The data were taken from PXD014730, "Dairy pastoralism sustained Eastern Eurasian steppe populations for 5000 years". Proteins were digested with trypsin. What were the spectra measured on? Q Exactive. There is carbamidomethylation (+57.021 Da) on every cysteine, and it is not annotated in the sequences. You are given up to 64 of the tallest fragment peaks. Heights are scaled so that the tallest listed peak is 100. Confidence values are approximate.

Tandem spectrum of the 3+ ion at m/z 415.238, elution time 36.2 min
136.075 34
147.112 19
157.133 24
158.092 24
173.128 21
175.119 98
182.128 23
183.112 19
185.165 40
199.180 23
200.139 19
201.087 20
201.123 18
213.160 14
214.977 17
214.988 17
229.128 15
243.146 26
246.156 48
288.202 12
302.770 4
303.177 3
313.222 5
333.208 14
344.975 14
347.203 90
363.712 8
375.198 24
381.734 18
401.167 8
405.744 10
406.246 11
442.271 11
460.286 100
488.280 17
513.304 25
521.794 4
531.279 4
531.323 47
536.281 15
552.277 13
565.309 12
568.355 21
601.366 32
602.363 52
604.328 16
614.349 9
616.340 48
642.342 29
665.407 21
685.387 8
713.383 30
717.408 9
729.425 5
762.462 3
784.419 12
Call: KIAEAEAALTAR
Chance of being right: 0.98
Chemical formula: C53H94N16O18; Bonds covered: 8 of 11; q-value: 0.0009
Fragment matches: 175.119 (y1); 246.156 (y2); 347.203 (y3); 460.286 (y4); 531.323 (y5); 602.363 (y6); 313.222 (b3); 513.304 (b5); 642.342 (b6); 713.383 (b7); 784.419 (b8); 158.092 (y1-17); 229.128 (y2-17); 614.349 (a6); 685.387 (a7); 201.087 (int AE); 401.167 (int AEAE)